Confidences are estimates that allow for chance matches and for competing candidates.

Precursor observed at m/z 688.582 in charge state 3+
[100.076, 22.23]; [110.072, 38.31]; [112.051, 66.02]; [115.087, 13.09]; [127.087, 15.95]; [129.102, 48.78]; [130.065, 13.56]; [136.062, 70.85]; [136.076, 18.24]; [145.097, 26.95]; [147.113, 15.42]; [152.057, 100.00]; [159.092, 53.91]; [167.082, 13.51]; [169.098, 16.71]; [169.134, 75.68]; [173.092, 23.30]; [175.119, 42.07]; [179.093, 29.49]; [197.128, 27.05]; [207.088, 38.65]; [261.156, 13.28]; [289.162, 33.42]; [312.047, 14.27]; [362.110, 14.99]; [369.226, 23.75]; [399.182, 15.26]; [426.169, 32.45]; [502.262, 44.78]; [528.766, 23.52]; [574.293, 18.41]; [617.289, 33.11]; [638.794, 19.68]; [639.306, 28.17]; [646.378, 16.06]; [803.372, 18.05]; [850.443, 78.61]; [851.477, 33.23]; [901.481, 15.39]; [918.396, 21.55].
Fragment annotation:
y1 +K	147.11
y2 +N	261.16
y5 +GPS	502.26
y6 +D	617.29
y7 +W	803.37
y8 +D	918.40
y1-18	129.10
b2-98	167.08
W immonium	159.09
Likeliest peptide: S[Phospho]PGRGDDS[Phospho]DVDWDGPSNK
Match confidence: 0.90
Monoisotopic mass: 2062.7307 Da | Intensity explained: 21% | Cleavages seen: 6 of 17 | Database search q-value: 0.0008 | Residues the ladder does not order: S1-V10, G14-S16

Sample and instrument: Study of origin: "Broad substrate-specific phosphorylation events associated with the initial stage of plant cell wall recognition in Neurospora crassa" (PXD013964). Sample organism: Neurospora crassa. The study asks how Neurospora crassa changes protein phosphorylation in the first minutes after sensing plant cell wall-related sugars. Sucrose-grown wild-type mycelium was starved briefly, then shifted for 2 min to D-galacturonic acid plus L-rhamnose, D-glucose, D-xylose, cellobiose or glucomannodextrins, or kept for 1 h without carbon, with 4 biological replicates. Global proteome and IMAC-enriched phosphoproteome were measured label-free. Sample conditions: strain: FGSC 2489; genotype: wild type; medium: Vogel's salts, pre-grown on 2% sucrose; treatment: D-galacturonic acid + L-rhamnose; dose: 1 mM each; time: 2 minute; extract: IMAC phosphopeptide enrichment. Digested with trypsin. The mass spectrometer used for acquisition was Q Exactive.